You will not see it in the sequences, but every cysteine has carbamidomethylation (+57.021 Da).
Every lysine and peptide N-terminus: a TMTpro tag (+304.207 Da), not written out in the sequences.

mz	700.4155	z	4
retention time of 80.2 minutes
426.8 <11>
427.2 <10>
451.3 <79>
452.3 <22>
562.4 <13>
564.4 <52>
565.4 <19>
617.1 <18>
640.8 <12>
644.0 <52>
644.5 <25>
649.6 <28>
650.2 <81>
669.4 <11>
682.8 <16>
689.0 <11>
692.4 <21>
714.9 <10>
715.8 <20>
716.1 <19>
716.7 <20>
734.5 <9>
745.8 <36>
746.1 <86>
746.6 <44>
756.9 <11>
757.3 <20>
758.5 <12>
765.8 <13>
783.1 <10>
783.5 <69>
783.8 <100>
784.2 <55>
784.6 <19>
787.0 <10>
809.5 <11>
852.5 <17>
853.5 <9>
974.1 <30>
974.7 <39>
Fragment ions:
y1 +K	451.3
y2 +L	564.4
y3 +Q	692.4
y4 +C	852.5
y4 2+	426.8
y10 2+	757.3
b6 2+	644.0
b12 2+	974.1
b14 3+ +CQ	746.1
b15 3+ +L	783.8
y1 M+1	452.3
y2 M+1	565.4
y4 M+1	853.5
Match: LHSLVKPSVDYVCQLK
Estimated confidence: good, 90%
Modified residues: only the fixed ones
Chemical formula: C109[13C]21H215N25[15N]6O33S
Calculated monoisotopic mass: 2797.6346 Da
Error: -0.6 ppm
Protein: Glutathione S-transferase LANCL1 (LANCL1, F7B2A9)
Position in protein: 240-255
Stretches of unproven order: L1-K6, P7-V12

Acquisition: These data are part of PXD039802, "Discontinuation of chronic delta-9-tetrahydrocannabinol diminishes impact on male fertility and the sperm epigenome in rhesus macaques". Sample from Macaca mulatta. Sample details: run type: fraction series; material: seminal fluid; mixed conditions: pre-THC, moderate THC, heavy THC and post-discontinuation samples plus pooled reference. Protein digestion was performed with trypsin. The mass spectrometer used for acquisition was Orbitrap Fusion. The fragment scans are low resolution (about ±0.5 m/z).